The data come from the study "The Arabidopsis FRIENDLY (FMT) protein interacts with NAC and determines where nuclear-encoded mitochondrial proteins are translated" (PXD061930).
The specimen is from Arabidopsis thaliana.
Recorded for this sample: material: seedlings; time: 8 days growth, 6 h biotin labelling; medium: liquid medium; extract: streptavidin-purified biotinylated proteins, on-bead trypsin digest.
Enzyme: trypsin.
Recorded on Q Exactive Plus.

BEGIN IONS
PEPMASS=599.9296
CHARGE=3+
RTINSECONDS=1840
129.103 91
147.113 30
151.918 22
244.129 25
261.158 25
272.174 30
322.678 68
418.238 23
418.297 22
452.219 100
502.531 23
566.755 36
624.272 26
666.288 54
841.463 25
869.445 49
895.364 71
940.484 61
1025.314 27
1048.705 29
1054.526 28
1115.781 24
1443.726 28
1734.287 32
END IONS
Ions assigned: {"272.17": "y2 +PR", "322.68": "y5++ +SER", "452.22": "y8++ +SGD", "566.76": "y11++ +GGD", "624.27": "y12++ +N[+0.9840]", "666.29": "b6", "895.36": "b9 +GGD"}
Possible peptides: {"RGSYSN[+0.9840]GGDSGDSERPR": "90%"}
Molecular formula: C69H108N26O31
Calculated mass: 1796.7674 Da